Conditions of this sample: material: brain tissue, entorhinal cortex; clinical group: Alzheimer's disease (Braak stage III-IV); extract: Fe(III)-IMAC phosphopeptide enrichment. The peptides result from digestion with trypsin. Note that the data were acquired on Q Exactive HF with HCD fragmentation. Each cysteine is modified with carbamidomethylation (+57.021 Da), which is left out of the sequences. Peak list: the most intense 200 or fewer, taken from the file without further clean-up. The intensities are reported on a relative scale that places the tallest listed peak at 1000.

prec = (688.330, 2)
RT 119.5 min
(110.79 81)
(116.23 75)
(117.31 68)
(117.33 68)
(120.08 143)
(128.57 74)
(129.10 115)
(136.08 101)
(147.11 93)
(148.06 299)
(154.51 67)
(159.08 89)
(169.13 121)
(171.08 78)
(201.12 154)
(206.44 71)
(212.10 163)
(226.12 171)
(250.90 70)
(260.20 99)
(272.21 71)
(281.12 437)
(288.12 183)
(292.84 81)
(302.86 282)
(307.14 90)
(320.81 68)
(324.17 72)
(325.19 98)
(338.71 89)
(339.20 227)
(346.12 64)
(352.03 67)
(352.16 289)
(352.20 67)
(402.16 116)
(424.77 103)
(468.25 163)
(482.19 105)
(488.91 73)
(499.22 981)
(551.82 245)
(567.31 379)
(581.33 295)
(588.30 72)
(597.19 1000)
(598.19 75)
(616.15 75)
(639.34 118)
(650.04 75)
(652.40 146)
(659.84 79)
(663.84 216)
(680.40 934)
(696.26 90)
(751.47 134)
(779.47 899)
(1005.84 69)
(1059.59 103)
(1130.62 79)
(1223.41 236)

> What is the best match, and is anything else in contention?
VPQLEIVPNS[Phospho]AE
Certainty: 0.99

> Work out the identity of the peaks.
597.19,y5
499.22,y5-H3PO4
680.40,b6
779.47,b7
567.31,b5
148.06,y1
581.33,internal-PQLEI
339.20,internal-PQL
288.12,y3-H3PO4
226.12,internal-PQ
468.25,internal-PQLE
212.10,internal-PN
652.40,a6
751.47,a7
169.13,a2
639.34,p-H3PO4++
402.16,y4-H3PO4
1059.59,b10-H3PO4
325.19,b3
696.26,y6
1130.62,b11-H3PO4
598.19,y5 M+1

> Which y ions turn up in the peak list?
y1, y5 and y6.

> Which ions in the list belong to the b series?
b3, b5, b6 and b7.